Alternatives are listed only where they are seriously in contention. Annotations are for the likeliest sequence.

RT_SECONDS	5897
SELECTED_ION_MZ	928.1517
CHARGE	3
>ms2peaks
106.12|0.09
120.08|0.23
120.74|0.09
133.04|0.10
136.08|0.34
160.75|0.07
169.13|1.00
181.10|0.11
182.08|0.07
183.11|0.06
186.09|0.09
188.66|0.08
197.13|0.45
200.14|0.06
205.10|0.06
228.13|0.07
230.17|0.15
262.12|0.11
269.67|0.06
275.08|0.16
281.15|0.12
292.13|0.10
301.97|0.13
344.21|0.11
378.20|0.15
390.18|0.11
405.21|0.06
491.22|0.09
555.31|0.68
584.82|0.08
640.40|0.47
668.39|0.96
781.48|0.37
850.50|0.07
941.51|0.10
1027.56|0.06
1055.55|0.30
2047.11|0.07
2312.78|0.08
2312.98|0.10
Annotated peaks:
120.08: imm. F
133.04: imm. C(cam)
136.08: imm. Y
169.13: int. VP-CO
182.08: y1+
186.09: int. NA
197.13: int. VP
200.14: int. NI-CO
205.10: int. GF
228.13: int. NI
230.17: intact tag
262.12: int. FN
275.08: int. C[+57.0215]N
281.15: y2+
292.13: int. YQ
344.21: b2+
378.20: y3+
390.18: int. GFNA
405.21: int. IYQ
555.31: b5+
640.40: a6+
668.39: b6+
781.48: b7+
941.51: b8+
1027.56: a9+
1055.55: b9+
Peptide: [+229.1629]-GGPGGIIC[+57.0215]NIGSVTGFNAIYQVPVY [high]
Modified residues: a TMT 6/10/11-plex tag on the N-terminus and carbamidomethylation on C8; Elemental formula: C124[13C]4H197N30[15N]O36S; Theoretical neutral mass: 2781.4363 Da; Share of listed intensity explained: 85%; Cleavages seen: 9 of 24; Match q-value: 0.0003; Neutral mass: 2781.433 Da; Residues whose order the peaks leave open: G1-G2, P3-G5, I10-V22

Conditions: The biological material was derived from Drosophila melanogaster. The sample: material: whole embryos; time: 3-5 h after egg laying (post-MZT); extract: iPOND streptavidin pull-down of EdU-labelled nascent chromatin; multiplexed conditions: EdU pulse and thymidine chase replicates. Protein cleavage by trypsin. Fragmentation mode: HCD.